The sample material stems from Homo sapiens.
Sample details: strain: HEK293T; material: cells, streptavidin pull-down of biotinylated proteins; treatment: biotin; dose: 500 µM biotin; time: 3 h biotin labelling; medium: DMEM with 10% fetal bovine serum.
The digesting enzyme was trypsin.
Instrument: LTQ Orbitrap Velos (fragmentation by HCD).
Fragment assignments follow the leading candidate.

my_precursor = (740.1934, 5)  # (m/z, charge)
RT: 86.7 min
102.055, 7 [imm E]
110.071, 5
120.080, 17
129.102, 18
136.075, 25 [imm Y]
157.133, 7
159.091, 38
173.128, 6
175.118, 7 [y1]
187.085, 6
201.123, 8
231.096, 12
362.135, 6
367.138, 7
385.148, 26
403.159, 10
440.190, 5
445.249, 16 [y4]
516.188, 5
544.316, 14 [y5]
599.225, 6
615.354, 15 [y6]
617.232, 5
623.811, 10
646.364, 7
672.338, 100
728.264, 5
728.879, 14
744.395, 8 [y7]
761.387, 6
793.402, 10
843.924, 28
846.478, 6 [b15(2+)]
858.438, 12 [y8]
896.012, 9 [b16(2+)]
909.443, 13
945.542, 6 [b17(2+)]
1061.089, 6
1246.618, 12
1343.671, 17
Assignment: KPPPSKEELLKLTETVVTEYLNSGNANEAVNGVR, fairly high
Mods: none
Theoretical neutral mass: 3695.9370 Da
Share of listed intensity explained: 23%
Cleavages seen: 9 of 33
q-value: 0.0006
Organism: Homo sapiens